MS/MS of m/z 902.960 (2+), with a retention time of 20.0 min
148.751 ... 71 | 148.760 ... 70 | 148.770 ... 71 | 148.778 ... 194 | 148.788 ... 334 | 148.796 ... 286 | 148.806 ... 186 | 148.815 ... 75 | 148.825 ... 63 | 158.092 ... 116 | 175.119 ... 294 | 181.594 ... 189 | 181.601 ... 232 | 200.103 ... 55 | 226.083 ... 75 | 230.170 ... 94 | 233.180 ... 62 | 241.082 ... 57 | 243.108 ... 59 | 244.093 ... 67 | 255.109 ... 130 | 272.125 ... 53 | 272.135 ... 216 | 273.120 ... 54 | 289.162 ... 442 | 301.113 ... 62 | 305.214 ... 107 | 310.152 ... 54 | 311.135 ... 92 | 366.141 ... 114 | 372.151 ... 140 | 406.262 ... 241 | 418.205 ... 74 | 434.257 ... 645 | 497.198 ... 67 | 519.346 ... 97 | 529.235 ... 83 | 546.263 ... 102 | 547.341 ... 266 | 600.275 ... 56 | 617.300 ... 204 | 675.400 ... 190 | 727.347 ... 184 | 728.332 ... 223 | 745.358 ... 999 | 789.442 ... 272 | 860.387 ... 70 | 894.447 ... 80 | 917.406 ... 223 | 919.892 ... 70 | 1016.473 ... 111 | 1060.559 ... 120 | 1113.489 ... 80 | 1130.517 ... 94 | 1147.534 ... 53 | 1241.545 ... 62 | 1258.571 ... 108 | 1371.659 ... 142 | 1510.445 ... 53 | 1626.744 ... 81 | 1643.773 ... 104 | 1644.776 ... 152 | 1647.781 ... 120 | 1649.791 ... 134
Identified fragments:
175.12,y1
289.16,y2
418.21,y3
546.26,y4
617.30,y5
745.36,y6
860.39,y7
917.41,y8
1016.47,y9
1130.52,y10
1258.57,y11
1371.66,y12
434.26,b1
547.34,b2
675.40,b3
789.44,b4
1060.56,b7
158.09,y1-NH3
272.14,y2-NH3
529.24,y4-NH3
600.28,y5-NH3
727.35,y6-H2O
728.33,y6-NH3
1113.49,y10-NH3
1241.55,y11-NH3
406.26,a1
519.35,a2
894.45,precursor-NH3^2+
200.10,int QA
243.11,int QN
244.09,int DQ
272.13,int VGD
301.11,int GDQ
372.15,int QEN
305.21,intact tag
Top hit: (+304.21)-EIQNVGDQAQENR - confident, 99%
Chemical formula: C67[13C]7H122N22[15N]2O28
Share of listed intensity explained: 66%
Bond coverage: 12 of 12
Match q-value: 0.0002
Source protein: Polymeric immunoglobulin receptor (Pigr, O70570)
Neutral mass: 1803.905 Da
Order not fixed by the main ion series: none

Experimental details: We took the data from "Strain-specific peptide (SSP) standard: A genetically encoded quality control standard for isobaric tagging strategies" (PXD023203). The sample material stems from Mus musculus. Experimental condition: material: liver; mixed channels: liver from 8 mouse strains (129S1/SvImJ, A/J, C57BL/6J, CAST/EiJ, NOD/ShiLtJ, NZO/HlLtJ, PWK/PhJ, WSB/EiJ). Enzyme used for proteolysis: trypsin. Fragment spectra were generated by HCD and measured on Orbitrap Eclipse.